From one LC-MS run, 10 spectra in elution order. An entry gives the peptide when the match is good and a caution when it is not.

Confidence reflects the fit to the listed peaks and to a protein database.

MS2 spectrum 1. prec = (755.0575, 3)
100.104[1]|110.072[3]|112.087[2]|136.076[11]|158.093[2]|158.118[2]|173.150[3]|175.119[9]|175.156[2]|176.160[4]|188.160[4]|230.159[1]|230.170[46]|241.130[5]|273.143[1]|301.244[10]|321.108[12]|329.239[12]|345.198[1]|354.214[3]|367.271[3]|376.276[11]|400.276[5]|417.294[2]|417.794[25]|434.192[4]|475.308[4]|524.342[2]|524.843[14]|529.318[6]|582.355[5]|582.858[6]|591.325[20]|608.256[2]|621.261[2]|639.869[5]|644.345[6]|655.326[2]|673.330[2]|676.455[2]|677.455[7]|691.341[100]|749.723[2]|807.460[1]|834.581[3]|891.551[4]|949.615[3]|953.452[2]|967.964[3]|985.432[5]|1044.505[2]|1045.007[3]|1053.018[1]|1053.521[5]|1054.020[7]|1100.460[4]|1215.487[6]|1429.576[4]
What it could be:
#1 [+229.1629]-VAEDDED[-18.0106]DDVDTK[+229.1629]K[+229.1629] | toss-up, 40%
#2 [+229.1629]-VAEDD[-18.0106]EDDDVDTK[+229.1629]K[+229.1629] | toss-up, 40%
#3 [+229.1629]-VAEDDE[-18.0106]DDDVDTK[+229.1629]K[+229.1629] | long shot, 5%
The peaks do not settle the modification site.
Fragment matches, taking the likeliest candidate:
y1: 376.276
y2(2+): 367.271
y3: 834.581
y3(2+): 417.794
y4: 949.615
y4(2+): 475.308
y5(2+): 524.843
y6(2+): 582.355
y7(2+): 639.869
y13(2+): 967.964
b1: 329.239
b2: 400.276
b3: 529.318
b4: 644.345
b7: 985.432
b8: 1100.460
b9: 1215.487
b11: 1429.576
a1: 301.244
cleaved tag: 230.170
y6(2+) iso1: 582.858

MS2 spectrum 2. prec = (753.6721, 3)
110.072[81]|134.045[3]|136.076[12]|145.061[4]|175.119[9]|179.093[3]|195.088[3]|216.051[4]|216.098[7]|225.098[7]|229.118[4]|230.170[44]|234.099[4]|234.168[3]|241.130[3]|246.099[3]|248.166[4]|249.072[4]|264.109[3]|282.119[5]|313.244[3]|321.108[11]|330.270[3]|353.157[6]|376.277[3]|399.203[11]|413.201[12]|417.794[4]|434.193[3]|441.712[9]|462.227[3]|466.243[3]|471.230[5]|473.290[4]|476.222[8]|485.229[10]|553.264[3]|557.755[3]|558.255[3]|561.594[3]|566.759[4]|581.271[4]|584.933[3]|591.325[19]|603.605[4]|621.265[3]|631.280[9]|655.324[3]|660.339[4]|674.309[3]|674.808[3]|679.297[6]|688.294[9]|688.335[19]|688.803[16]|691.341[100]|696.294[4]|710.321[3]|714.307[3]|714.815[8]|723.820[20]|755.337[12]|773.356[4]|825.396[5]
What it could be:
#1 [+229.1629]-DDK[+100.0160]HGSYENAVHSGALDD | likely, 75%
Fragment matches:
y1: 134.045
y2: 249.072
y7: 714.307
b3: 688.335
b4: 825.396
b4(2+): 413.201
b5(2+): 441.712
b6(2+): 485.229
b7(2+): 566.759
b8(2+): 631.280
b10(2+): 723.820
b11(2+): 773.356
y7-H2O: 696.294
b6-H2O(2+): 476.222
b7-H2O(2+): 557.755
b9-H2O(2+): 679.297
b10-H2O(2+): 714.815
a3: 660.339
int GS: 145.061
int HG: 195.088
int SGA: 216.098
int HS: 225.098
int LD: 229.118
int HGS-H2O: 264.109
int HGS: 282.119
int HSGA: 353.157
imm(H): 110.072
imm(Y): 136.076
cleaved tag: 230.170
b7-H2O(2+) iso1: 558.255

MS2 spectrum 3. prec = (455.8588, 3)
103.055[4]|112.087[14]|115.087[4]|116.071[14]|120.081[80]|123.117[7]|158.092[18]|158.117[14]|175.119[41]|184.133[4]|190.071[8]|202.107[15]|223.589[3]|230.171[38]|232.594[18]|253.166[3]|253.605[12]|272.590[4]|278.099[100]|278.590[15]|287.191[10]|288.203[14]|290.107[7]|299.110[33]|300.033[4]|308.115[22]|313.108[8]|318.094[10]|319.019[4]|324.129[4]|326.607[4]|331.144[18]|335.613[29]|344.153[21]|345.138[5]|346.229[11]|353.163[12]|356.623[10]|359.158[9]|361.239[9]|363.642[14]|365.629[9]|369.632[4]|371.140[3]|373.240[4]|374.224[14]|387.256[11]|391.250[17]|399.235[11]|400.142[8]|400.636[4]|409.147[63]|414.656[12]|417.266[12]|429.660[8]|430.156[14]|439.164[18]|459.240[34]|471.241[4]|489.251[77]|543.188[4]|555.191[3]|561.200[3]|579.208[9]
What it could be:
#1 [+229.1629]-GSDFDC[+57.0215]ELR and a calcium ion in place of two protons (+37.947 Da), position not fixed by the fragments | very likely, 90%
Fragment matches:
y1: 175.119
y2: 288.203
y4(2+): 308.115
y5(2+): 365.629
y6(2+): 439.164
b1: 287.191
b2: 374.224
b3: 489.251
y1-NH3: 158.092
y4-H2O(2+): 299.110
y5-H2O(2+): 356.623
y6-H2O(2+): 430.156
b3-H2O: 471.241
a2: 346.229
imm(R-NH3): 112.087
imm(F): 120.081
cleaved tag: 230.171

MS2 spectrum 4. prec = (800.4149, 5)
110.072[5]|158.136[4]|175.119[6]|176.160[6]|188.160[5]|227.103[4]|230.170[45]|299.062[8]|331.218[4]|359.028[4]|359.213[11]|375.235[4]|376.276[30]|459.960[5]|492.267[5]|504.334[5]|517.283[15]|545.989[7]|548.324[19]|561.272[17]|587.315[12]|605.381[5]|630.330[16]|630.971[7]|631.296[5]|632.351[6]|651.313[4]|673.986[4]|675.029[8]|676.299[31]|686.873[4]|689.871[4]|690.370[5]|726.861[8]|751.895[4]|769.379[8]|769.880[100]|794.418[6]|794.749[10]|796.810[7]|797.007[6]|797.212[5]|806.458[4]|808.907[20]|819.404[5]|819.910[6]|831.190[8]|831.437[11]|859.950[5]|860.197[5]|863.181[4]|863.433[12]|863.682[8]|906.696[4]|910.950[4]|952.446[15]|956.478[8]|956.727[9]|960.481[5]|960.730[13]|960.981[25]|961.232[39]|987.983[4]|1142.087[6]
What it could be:
#1 [+229.1629]-ESDDK[+229.1629]PEIEDVGSDEEEEEK[+229.1629]K[+229.1629]DGDK[+229.1629] picked at isotope +1 | near certain, 99%
Formula: C154[13C]20H279N34[15N]5O66
Cleavages seen: 13 of 24
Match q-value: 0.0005
Stretches of unproven order: S2-D3, E9-D10, V11-D14, K20-D22, G23-D24
Fragment matches:
y1: 376.276
y3: 548.324
y6(3+): 459.960
y8(3+): 545.989
y11(3+): 675.029
y15(3+): 794.418
y19(3+): 956.478
b1: 359.213
b3: 561.272
b4: 676.299
b5(2+): 517.283
b7(2+): 630.330
b8(2+): 686.873
b10(2+): 808.907
b14(2+): 987.983
a1: 331.218
parent-NH3(5+): 796.810
cleaved tag: 230.170
y15(3+) iso1: 794.749
parent-NH3(5+) iso1: 797.007
parent-NH3(5+) iso2: 797.212

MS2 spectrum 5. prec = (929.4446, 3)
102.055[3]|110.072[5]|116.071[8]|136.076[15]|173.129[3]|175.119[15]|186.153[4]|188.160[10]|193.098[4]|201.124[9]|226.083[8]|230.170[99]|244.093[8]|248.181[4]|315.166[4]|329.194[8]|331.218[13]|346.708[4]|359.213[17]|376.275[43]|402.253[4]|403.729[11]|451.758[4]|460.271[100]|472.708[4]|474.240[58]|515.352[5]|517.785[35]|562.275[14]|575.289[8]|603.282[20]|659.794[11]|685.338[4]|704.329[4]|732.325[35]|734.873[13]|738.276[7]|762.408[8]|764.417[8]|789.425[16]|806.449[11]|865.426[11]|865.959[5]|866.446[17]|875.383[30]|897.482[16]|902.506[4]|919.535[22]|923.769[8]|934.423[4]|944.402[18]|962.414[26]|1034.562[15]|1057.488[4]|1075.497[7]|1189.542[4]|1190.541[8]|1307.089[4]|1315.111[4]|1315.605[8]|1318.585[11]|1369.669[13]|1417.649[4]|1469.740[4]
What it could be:
#1 [+229.1629]-EDEEE[+14.0157]SLNEVGYDDIGGC[+57.0215]RK[+229.1629] | very likely, 90%
Formula: C110[13C]8H186N28[15N]2O45S
Cleavages seen: 15 of 19
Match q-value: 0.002
Stretches of unproven order: G11-D13, C18-R19
Fragment matches:
y1: 376.275
y3(2+): 346.708
y5: 806.449
y5(2+): 403.729
y6: 919.535
y6(2+): 460.271
y7: 1034.562
y7(2+): 517.785
y10: 1369.669
y10(2+): 685.338
y11(2+): 734.873
b1: 359.213
b2: 474.240
b3: 603.282
b4: 732.325
b5: 875.383
b6: 962.414
b7: 1075.497
b8: 1189.542
b9: 1318.585
b10: 1417.649
y2-NH3: 515.352
y5-NH3: 789.425
y6-NH3: 902.506
y6-NH3(2+): 451.758
b6-H2O: 944.402
b7-H2O: 1057.488
a1: 331.218
a4: 704.329
a6: 934.423
parent-NH3(3+): 923.769
int SL-CO: 173.129
int SL: 201.124
int NE-H2O: 226.083
int NE: 244.093
int SLN: 315.166
imm(E): 102.055
imm(Y): 136.076
cleaved tag: 230.170

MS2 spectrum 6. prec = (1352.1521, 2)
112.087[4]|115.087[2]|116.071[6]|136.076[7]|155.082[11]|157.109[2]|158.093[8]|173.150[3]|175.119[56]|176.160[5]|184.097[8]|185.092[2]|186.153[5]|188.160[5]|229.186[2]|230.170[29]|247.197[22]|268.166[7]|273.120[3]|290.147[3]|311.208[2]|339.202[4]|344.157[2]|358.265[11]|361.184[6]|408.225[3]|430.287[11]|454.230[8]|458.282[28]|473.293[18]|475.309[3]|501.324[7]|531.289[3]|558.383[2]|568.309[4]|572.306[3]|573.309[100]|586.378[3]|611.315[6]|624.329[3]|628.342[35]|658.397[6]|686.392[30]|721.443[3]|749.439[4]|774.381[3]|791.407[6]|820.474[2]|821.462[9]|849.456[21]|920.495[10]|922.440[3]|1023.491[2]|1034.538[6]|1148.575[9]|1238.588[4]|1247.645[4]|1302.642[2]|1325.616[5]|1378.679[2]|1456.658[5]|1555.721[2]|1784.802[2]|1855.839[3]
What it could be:
#1 [+229.1629]-K[+100.0160]DLYANNVMSGGTTMYPGIADR | very likely, 90%
Formula: C113[13C]4H184N29[15N]O39S2
Cleavages seen: 18 of 21
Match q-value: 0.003
Stretches of unproven order: G11-T13, G18-I19
Fragment matches:
y1: 175.119
y2: 290.147
y3: 361.184
y5: 531.289
y6: 628.342
y7: 791.407
y8: 922.440
y9: 1023.491
y12: 1238.588
y13: 1325.616
y14: 1456.658
y15: 1555.721
b1: 458.282
b2: 573.309
b3: 686.392
b4: 849.456
b5: 920.495
b6: 1034.538
b7: 1148.575
b8: 1247.645
b9: 1378.679
y1-H2O: 157.109
y1-NH3: 158.093
y2-NH3: 273.120
y3-NH3: 344.157
y6-NH3: 611.315
y7-NH3: 774.381
a1: 430.287
a3: 658.397
a4: 821.462
int PG: 155.082
int PGI: 268.166
int PGIA: 339.202
int PGIAD: 454.230
imm(R-NH3): 112.087
imm(Y): 136.076
cleaved tag: 230.170

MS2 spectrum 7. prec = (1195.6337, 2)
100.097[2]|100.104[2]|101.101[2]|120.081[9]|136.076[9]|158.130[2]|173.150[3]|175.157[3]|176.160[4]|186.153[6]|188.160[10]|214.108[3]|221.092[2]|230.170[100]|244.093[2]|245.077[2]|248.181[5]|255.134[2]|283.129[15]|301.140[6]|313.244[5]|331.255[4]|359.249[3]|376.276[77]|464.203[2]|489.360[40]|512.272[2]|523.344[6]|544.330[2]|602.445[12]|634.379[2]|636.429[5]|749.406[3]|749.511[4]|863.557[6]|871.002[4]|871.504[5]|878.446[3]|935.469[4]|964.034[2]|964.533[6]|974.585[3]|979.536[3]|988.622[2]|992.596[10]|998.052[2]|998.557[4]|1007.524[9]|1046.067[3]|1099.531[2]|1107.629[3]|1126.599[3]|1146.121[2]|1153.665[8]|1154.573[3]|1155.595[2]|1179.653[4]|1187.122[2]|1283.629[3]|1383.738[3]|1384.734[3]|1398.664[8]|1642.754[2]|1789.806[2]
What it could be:
#1 [+229.1629]-SIYGEK[+100.0160]FEDENFILK[+229.1629] | very likely, 90%
Formula: C105[13C]8H170N20[15N]2O34
Cleavages seen: 8 of 14
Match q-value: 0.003
Stretches of unproven order: S1-K6, F7-E8
Fragment matches:
y1: 376.276
y2: 489.360
y3: 602.445
y4: 749.511
y5: 863.557
y6: 992.596
y7: 1107.629
y9: 1383.738
b6: 1007.524
b8: 1283.629
b9: 1398.664
y1-NH3: 359.249
y6-H2O: 974.585
a6: 979.536
parent-NH3(2+): 1187.122
int YG: 221.092
int EN: 244.093
int ED: 245.077
imm(F): 120.081
imm(Y): 136.076
cleaved tag: 230.170
y9 iso1: 1384.734

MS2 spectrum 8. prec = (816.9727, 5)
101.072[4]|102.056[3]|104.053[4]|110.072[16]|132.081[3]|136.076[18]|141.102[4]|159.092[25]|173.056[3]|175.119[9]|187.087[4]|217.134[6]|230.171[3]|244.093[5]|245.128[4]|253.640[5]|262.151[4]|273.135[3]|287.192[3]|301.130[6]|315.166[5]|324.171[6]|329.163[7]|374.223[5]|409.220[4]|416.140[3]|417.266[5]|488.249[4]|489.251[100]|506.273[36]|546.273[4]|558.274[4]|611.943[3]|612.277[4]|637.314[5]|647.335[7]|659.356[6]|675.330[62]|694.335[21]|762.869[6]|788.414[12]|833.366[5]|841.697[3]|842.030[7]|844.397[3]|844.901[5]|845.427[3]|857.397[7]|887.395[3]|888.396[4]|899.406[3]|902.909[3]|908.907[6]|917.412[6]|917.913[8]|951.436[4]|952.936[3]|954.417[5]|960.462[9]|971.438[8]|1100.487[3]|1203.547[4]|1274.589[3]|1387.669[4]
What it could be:
#1 [+229.1629]-GSDWLGDQDAIHYMTEQAPASVVELENYGMPFSR plus a calcium ion in place of two protons (+37.947 Da), site not determined | very likely, 90%
Fragment matches:
y1: 175.119
y2: 262.151
y3: 409.220
y4: 506.273
y4(2+): 253.640
y5: 637.314
y6: 694.335
y7: 857.397
y8: 971.438
y9: 1100.487
y14(2+): 833.366
y16(2+): 917.412
y17(2+): 952.936
b1: 287.192
b2: 374.223
b3: 489.251
b4: 675.330
b5: 788.414
b7: 960.462
b9: 1203.547
b10: 1274.589
b11: 1387.669
b12(2+): 762.869
b13(2+): 844.397
y8-NH3: 954.417
y16-NH3(2+): 908.907
b15-H2O(2+): 951.436
a4: 647.335
int GD: 173.056
int PF-CO: 217.134
int DQ: 244.093
int PF: 245.128
int HY-CO: 273.135
int HY: 301.130
int GDQD: 416.140
imm(Q): 101.072
imm(E): 102.056
imm(M): 104.053
imm(H): 110.072
imm(Y): 136.076
imm(W): 159.092
cleaved tag: 230.171
b13(2+) iso1: 844.901
y16(2+) iso1: 917.913

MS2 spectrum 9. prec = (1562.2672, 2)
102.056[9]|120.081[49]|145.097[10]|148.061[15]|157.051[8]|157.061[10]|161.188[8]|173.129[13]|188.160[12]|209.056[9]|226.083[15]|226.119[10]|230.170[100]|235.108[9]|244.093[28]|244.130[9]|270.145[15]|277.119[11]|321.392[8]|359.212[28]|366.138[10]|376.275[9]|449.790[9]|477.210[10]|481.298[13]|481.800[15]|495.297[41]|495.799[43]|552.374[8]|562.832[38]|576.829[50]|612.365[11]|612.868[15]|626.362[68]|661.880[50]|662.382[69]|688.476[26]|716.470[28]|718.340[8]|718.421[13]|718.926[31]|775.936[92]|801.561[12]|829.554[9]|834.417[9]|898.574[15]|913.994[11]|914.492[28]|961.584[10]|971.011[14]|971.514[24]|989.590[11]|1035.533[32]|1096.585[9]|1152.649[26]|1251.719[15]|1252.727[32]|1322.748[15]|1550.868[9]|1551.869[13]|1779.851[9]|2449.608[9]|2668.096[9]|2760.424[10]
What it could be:
#1 [+229.1629]-EK[+229.1629]LC[+57.0215]YVALDFENEMATAASSSSLE | very likely, 90%
Formula: C129[13C]8H217N29[15N]2O47S2
Cleavages seen: 11 of 23
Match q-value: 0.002
Termini: one end was not made by the enzyme
Stretches of unproven order: L8-D9, F10-N12, M14-L23
Fragment matches:
y1: 148.061
b1: 359.212
b2: 716.470
b3: 829.554
b4: 989.590
b5: 1152.649
b6: 1251.719
b7: 1322.748
b9: 1550.868
b12(2+): 971.011
b13(2+): 1035.533
a2: 688.476
a3: 801.561
a4: 961.584
int ATA-H2O: 226.119
int ATA: 244.130
imm(E): 102.056
imm(F): 120.081
cleaved tag: 230.170
b12(2+) iso1: 971.514
b9 iso1: 1551.869

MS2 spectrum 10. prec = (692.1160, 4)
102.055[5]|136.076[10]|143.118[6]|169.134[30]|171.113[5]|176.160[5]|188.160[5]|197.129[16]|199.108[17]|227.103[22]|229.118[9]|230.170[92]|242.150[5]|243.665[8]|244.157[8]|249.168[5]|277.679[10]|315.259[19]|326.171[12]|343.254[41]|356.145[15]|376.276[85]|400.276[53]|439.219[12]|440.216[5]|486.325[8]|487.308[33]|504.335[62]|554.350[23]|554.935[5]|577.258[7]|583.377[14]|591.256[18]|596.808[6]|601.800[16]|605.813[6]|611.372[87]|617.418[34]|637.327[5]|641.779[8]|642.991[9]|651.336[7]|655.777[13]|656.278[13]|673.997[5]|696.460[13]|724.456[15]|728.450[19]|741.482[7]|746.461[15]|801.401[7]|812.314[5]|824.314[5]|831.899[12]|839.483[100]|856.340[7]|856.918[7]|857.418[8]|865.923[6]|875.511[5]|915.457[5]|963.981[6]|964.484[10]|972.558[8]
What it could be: unidentified

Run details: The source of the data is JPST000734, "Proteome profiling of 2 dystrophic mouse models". The sample is from Mus musculus. Sample details: strain: C57BL/6 background; material: tibialis anterior muscle; health: mixed: healthy and Duchenne muscular dystrophy models; multiplexed genotypes: wild type, mdx, mdx52 (3 mice each); fraction: IEF fraction 13. Cleavage enzyme: trypsin. The mass spectrometer used was Q Exactive, with HCD as the fragmentation method.